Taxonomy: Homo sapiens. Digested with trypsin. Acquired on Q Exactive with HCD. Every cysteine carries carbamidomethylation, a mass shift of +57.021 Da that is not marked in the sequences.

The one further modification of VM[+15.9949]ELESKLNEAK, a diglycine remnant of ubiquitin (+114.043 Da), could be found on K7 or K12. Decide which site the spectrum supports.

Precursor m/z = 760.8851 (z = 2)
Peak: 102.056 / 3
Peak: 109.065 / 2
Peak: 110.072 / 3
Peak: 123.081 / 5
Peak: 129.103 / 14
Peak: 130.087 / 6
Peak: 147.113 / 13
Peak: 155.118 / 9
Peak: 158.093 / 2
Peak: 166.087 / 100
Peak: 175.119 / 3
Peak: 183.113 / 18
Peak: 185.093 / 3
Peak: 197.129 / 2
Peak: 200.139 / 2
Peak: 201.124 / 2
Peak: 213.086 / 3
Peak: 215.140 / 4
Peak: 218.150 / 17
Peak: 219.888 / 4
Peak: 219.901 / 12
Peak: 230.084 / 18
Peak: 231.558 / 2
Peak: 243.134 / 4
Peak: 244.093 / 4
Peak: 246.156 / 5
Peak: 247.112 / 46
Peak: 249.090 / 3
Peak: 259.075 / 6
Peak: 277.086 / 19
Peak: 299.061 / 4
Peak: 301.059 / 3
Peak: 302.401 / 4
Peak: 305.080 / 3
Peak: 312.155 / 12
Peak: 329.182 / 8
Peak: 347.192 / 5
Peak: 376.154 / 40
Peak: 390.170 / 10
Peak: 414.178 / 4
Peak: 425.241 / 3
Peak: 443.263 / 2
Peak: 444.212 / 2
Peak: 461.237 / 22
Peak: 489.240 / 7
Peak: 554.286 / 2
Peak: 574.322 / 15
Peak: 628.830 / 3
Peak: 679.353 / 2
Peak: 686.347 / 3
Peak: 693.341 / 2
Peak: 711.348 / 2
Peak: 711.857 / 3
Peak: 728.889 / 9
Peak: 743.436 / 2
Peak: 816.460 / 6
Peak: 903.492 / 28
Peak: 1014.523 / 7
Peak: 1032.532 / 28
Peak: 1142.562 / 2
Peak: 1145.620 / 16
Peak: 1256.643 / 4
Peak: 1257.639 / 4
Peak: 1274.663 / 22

Site = K7; peptide = VM[+15.9949]ELESK[+114.0429]LNEAK. Putting the modification on K7 matches y1 at 147.113, y2 at 218.150 and y5 at 574.322; putting it on K12 does not.

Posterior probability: 99%
Annotation:
* 102.06 = Imm-E
* 129.10 = y1-H2O
* 130.09 = y1-NH3
* 147.11 = y1
* 183.11 = b2-CH4SO
* 200.14 = y2-H2O
* 201.12 = y2-NH3
* 215.14 = internal EL-CO
* 218.15 = y2
* 243.13 = internal EL
* 244.09 = internal NE
* 247.11 = b2
* 249.09 = internal M[+15.9949]E-CO
* 259.08 = internal M[+15.9949]E-H2O
* 277.09 = internal M[+15.9949]E
* 312.16 = b3-CH4SO
* 329.18 = y3-H2O
* 347.19 = y3
* 376.15 = b3
* 390.17 = internal M[+15.9949]EL
* 425.24 = b4-CH4SO
* 443.26 = internal SK[+114.0429]L
* 444.21 = y4-NH3
* 461.24 = y4
* 489.24 = b4
* 554.29 = b5-CH4SO
* 574.32 = y5
* 628.83 = y10-H2O^2
* 679.35 = y11-CH4SO^2
* 711.35 = y11^2
* 728.89 = prec-CH4SO^2
* 816.46 = y6
* 903.49 = y7
* 1014.52 = y8-H2O
* 1032.53 = y8
* 1145.62 = y9
* 1256.64 = y10-H2O
* 1257.64 = y10-NH3
* 1274.66 = y10